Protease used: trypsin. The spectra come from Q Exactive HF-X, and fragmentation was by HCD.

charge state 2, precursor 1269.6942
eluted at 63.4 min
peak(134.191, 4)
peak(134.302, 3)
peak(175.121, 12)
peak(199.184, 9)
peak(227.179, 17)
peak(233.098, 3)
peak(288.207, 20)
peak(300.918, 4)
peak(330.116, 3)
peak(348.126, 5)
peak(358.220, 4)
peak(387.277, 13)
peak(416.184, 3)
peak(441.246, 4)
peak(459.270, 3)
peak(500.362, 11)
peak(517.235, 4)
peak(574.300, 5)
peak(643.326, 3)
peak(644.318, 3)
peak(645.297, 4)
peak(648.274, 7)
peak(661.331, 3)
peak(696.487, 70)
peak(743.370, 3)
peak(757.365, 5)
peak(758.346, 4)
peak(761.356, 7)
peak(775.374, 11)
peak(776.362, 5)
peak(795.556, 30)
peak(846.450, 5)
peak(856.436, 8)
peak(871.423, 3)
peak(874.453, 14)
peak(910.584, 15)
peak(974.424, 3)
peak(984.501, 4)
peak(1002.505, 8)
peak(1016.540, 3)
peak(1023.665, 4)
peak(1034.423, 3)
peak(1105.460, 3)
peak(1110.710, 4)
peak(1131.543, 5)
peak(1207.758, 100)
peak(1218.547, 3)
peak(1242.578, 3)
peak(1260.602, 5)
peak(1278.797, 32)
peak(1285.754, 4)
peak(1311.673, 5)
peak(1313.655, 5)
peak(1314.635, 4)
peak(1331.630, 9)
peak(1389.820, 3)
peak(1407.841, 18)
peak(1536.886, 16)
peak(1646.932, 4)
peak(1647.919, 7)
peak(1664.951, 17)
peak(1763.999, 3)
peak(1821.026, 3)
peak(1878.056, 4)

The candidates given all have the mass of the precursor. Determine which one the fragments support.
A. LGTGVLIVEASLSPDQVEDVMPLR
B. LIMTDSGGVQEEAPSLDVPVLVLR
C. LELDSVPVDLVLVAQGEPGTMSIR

Option B, LIMTDSGGVQEEAPSLDVPVLVLR.

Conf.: almost certain, 99%
Assignments: y1 175.121, a2 199.184, b2 227.179, internal-MT 233.098, y2 288.207, internal-MTD-H2O 330.116, internal-MTD 348.126, b3 358.220, y3 387.277, b4 459.270, y4 500.362, b5 574.300, b6-H2O 643.326, b6 661.331, y6 696.487, b8-H2O 757.365, b8 775.374, y7 795.556, a9 846.450, b9-H2O 856.436, b9 874.453, y8 910.584, b10-H2O 984.501, b10 1002.505, y9 1023.665, y10 1110.710, b11 1131.543, y11 1207.758, b12-H2O 1242.578, b12 1260.602, y12 1278.797, b13 1331.630, y13-H2O 1389.820, y13 1407.841, y14 1536.886, y15-H2O 1646.932, y15-NH3 1647.919, y15 1664.951, y16 1763.999, y17 1821.026, y18 1878.056